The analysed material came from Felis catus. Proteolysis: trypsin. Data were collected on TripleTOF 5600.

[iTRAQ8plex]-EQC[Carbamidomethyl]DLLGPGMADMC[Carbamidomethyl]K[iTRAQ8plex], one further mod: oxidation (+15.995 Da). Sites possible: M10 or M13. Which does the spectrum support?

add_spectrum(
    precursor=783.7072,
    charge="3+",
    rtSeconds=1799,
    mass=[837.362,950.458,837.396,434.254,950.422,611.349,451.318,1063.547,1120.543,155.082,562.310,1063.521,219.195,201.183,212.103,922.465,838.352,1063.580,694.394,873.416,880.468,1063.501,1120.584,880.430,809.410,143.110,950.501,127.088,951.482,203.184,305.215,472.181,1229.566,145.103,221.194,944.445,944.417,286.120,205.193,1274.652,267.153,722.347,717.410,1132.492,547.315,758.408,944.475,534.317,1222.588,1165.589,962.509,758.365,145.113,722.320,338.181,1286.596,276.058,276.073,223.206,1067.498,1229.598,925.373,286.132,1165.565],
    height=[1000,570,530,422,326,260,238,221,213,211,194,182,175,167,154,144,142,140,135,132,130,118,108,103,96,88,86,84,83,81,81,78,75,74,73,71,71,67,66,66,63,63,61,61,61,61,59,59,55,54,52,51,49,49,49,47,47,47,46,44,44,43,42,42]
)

The assignment to M13 agrees with y4 at 873.416 and y5 at 944.445, while the assignment to M10 does not. The site is M13: [iTRAQ8plex]-EQC[Carbamidomethyl]DLLGPGMADM[Oxidation]C[Carbamidomethyl]K[iTRAQ8plex].

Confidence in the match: confident
Peak annotations: 451.318 y1, 611.349 y2, 873.416 y4, 944.445 y5, 1132.492 y7, 1229.566 y8, 1286.596 y9, 434.254 b1, 562.310 b2, 722.347 b3, 837.362 b4, 950.458 b5, 1063.547 b6, 1120.543 b7, 1274.652 b9, 809.410 y4-CH4SO, 1165.565 y8-CH4SO, 1222.588 y9-CH4SO, 534.317 a2, 922.465 a5, 127.088 internal-GP-CO, 155.082 internal-GP, 212.103 internal-GPG, 286.120 internal-PGM, 305.215 intact tag